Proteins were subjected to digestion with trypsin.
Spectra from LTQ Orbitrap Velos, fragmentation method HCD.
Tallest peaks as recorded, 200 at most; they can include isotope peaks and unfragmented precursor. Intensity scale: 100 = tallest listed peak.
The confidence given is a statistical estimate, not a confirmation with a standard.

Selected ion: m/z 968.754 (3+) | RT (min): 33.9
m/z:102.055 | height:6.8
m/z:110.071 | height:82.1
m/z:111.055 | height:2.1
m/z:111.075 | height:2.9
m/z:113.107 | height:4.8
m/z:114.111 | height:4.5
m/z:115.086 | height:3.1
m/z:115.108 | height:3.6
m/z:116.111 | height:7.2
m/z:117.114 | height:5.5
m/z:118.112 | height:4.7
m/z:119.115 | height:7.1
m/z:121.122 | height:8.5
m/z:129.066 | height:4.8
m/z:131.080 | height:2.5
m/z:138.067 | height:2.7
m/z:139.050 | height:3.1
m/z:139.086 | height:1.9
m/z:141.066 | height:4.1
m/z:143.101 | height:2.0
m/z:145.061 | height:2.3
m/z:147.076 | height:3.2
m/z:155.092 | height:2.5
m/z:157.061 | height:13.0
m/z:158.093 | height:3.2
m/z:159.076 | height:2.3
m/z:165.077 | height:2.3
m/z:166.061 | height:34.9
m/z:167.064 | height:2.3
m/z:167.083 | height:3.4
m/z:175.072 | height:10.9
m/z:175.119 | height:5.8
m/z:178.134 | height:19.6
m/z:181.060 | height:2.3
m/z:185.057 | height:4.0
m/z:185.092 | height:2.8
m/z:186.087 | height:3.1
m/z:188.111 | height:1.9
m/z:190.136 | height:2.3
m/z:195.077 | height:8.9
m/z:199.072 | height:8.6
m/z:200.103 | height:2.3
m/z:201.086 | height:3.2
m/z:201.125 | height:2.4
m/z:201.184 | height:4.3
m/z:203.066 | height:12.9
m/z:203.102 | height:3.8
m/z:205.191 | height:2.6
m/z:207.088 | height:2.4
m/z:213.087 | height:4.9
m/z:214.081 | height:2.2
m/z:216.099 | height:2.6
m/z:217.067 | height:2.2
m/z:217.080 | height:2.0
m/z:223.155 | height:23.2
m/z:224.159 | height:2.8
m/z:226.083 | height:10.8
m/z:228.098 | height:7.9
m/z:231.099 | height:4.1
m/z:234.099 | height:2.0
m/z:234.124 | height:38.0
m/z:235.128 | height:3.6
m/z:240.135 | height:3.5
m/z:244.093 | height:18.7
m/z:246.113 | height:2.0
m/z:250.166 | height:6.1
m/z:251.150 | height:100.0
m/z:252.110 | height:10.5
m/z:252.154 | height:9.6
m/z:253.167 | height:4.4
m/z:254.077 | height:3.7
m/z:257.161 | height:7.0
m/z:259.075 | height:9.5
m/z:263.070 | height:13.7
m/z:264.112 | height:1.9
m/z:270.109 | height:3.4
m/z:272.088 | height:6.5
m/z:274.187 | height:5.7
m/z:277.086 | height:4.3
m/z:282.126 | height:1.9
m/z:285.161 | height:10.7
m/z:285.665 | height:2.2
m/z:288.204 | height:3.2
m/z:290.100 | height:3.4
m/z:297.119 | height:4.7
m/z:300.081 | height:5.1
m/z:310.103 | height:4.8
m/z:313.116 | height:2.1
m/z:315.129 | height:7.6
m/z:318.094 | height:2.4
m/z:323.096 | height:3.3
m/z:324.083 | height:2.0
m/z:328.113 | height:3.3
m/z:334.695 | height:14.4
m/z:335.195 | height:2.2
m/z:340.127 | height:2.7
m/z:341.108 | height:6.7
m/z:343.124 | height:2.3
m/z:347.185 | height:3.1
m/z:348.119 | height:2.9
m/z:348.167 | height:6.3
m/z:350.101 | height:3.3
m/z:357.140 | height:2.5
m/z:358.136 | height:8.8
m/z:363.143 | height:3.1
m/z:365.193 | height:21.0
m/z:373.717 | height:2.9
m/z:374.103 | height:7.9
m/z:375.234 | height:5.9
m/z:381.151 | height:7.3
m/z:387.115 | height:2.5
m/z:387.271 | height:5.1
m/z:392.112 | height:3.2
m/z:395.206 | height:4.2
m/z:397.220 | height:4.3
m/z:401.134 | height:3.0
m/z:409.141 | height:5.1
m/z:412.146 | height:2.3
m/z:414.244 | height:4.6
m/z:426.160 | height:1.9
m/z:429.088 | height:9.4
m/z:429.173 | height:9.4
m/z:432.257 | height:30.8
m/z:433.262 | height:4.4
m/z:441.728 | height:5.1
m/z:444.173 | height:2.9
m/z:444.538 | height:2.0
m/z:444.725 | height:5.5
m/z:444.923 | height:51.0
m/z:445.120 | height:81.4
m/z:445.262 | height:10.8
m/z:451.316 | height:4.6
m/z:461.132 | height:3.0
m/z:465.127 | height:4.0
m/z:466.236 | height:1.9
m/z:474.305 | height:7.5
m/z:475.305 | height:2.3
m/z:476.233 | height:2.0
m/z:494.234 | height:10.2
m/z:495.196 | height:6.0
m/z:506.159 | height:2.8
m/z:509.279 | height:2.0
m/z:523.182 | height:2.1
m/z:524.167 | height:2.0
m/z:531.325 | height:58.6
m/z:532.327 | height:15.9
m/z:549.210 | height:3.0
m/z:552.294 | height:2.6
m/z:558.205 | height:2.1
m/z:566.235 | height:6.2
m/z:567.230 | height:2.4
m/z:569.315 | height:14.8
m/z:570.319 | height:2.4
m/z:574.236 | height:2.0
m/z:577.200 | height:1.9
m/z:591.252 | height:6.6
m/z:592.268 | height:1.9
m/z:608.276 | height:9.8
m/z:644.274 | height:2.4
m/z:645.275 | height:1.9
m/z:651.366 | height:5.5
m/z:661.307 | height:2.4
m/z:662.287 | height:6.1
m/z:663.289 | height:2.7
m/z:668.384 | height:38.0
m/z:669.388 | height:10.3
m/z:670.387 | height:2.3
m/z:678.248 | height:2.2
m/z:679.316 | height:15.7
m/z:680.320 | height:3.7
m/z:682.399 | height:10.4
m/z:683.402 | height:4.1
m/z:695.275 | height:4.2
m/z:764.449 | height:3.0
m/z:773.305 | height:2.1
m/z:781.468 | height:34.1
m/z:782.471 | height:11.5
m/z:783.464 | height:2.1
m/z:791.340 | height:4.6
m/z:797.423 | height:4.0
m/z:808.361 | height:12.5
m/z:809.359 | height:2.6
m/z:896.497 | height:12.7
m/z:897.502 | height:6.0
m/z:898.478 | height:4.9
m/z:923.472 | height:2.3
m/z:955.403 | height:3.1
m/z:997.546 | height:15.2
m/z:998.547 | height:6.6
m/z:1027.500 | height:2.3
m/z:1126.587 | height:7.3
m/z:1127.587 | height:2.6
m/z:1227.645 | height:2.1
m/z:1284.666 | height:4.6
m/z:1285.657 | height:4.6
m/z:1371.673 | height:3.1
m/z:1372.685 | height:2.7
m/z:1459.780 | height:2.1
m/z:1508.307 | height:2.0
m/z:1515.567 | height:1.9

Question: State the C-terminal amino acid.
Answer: Residue: valine (V).

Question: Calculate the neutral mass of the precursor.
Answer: From (m/z − 1.00728) × 3 we get 2903.240 Da.

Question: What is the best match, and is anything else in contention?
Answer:
* LHNENAEM(ox)DSDSSSSGTETDLHGSLRV (99%)

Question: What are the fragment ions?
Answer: [(274.187, "y2"), (387.271, "y3"), (474.305, "y4"), (531.325, "y5"), (668.384, "y6"), (334.695, "y6++"), (781.468, "y7"), (896.497, "y8"), (997.546, "y9"), (1126.587, "y10"), (1227.645, "y11"), (1284.666, "y12"), (1371.673, "y13"), (251.150, "b2"), (365.193, "b3"), (494.234, "b4"), (608.276, "b5"), (679.316, "b6"), (808.361, "b7"), (955.403, "b8"), (257.161, "y2-NH3"), (764.449, "y7-NH3"), (347.185, "b3-H2O"), (348.167, "b3-NH3"), (591.252, "b5-NH3"), (661.307, "b6-H2O"), (662.287, "b6-NH3"), (791.340, "b7-NH3"), (1515.567, "b14-H2O"), (223.155, "a2"), (466.236, "a4"), (131.080, "int GT-CO"), (141.066, "int GT-H2O"), (145.061, "int SG"), (147.076, "int SS-CO"), (157.061, "int SS-H2O"), (158.093, "int NA-CO"), (159.076, "int GT"), (175.072, "int SS"), (185.057, "int DS-H2O"), (186.087, "int NA"), (199.072, "int TD-H2O"), (201.086, "int AE"), (201.125, "int SL"), (203.066, "int DS"), (203.102, "int TE-CO"), (213.087, "int TE-H2O"), (216.099, "int NE-CO"), (217.080, "int TD"), (226.083, "int NE-H2O"), (228.098, "int SGT-H2O"), (231.099, "int TE"), (244.093, "int NE"), (246.113, "int SGT"), (252.110, "int HN"), (259.075, "int EM(ox)-H2O"), (263.070, "int M(ox)D"), (272.088, "int SDS-H2O"), (277.086, "int EM(ox)"), (290.100, "int SDS"), (297.119, "int ENA-H2O"), (300.081, "int DSD-H2O"), (315.129, "int ENA"), (318.094, "int DSD"), (340.127, "int NEN-H2O"), (348.119, "int AEM(ox)"), (350.101, "int M(ox)DS"), (358.136, "int NEN"), (363.143, "int HNE-H2O"), (374.103, "int EM(ox)D-H2O"), (381.151, "int HNE"), (392.112, "int EM(ox)D"), (395.206, "int LHGS"), (414.244, "int GSLR"), (429.173, "int NENA"), (444.173, "int ENAE"), (465.127, "int M(ox)DSD"), (495.196, "int HNEN"), (102.055, "immonium E"), (110.071, "immonium H"), (113.107, "tag reporter"), (114.111, "tag reporter"), (115.108, "tag reporter"), (116.111, "tag reporter"), (117.114, "tag reporter"), (118.112, "tag reporter"), (119.115, "tag reporter"), (121.122, "tag reporter"), (111.075, "immonium H isotope"), (224.159, "a2 isotope"), (252.154, "b2 isotope"), (335.195, "y6++ isotope"), (475.305, "y4 isotope"), (532.327, "y5 isotope"), (663.289, "b6-NH3 isotope"), (669.388, "y6 isotope"), (670.387, "y6 2nd isotope"), (680.320, "b6 isotope"), (782.471, "y7 isotope"), (783.464, "y7 2nd isotope"), (809.359, "b7 isotope"), (897.502, "y8 isotope"), (998.547, "y9 isotope"), (1127.587, "y10 isotope"), (1285.657, "y12 isotope"), (1372.685, "y13 isotope")]

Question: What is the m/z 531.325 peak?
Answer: m/z: 531.325 | Ion: y5 | Description: the last 5 residues (GSLRV), charge 1+

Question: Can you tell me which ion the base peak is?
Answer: The ion b2 accounts for m/z 251.150: the first 2 residues (LH), charge 1+.

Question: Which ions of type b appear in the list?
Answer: b2, b3, b4, b5, b6, b7 and b8.

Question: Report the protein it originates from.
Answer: Ubiquitin-conjugating enzyme E2 Z (Ube2z, Q3B7D1, Rattus norvegicus), residues 330 to 356.